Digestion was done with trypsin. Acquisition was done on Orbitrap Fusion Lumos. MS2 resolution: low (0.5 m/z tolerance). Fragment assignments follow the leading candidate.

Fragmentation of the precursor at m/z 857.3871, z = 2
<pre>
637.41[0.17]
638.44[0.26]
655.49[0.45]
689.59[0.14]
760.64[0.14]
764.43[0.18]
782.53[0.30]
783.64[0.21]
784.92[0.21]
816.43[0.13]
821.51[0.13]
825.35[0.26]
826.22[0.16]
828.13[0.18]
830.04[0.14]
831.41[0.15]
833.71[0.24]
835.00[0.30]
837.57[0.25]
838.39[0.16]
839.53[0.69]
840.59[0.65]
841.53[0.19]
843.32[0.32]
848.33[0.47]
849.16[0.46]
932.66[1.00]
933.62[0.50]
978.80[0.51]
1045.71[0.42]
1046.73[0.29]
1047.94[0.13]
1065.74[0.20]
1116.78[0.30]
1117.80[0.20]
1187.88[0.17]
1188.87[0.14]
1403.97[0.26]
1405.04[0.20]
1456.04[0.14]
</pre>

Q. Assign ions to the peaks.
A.
  689.59 y6
  760.64 y7
  932.66 y9
  1045.71 y10
  1116.78 y11
  1187.88 y12
  1403.97 y14
  782.53 b7
  839.53 b8
  764.43 b7-H2O
  821.51 b8-H2O
  848.33 precursor-H2O^2
  933.62 y9 13C
  1046.73 y10 13C
  1117.80 y11 13C
  1188.87 y12 13C
  1405.04 y14 13C

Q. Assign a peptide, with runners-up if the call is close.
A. YM(ox)SEAALGDANEDAIK
Estimated confidence: 99%
Runners-up: none

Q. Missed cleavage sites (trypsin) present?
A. No.